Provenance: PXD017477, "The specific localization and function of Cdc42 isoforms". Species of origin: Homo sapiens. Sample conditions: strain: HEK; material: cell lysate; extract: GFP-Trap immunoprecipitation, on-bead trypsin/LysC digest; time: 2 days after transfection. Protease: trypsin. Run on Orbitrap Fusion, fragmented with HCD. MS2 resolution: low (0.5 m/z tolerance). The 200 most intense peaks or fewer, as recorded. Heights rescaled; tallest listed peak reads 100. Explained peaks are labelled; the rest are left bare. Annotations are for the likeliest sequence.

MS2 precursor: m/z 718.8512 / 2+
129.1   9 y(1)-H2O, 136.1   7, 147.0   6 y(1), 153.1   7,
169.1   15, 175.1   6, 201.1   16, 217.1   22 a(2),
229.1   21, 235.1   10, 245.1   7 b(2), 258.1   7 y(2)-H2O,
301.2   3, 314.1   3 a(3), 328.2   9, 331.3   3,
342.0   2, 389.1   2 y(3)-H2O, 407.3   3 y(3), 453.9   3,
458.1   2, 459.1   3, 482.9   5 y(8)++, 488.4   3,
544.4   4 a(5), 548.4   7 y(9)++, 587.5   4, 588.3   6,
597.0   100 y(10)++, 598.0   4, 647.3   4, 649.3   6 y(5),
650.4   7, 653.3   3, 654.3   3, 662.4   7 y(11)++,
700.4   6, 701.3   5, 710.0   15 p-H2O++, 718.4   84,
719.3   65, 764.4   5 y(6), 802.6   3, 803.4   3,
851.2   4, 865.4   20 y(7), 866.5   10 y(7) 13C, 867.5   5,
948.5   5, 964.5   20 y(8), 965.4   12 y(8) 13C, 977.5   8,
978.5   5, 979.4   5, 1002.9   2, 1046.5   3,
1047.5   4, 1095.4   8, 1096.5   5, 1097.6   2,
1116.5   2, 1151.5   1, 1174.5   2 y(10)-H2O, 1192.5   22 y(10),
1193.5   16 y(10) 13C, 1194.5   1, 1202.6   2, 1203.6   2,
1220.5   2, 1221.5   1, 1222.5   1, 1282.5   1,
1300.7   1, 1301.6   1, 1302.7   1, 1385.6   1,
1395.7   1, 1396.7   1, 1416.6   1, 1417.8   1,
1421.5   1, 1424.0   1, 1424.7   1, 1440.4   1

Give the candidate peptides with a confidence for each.
LMPMVTDNKMEK (near certain, 99%)

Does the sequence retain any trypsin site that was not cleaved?
Missed cleavage count: 1; located after K9.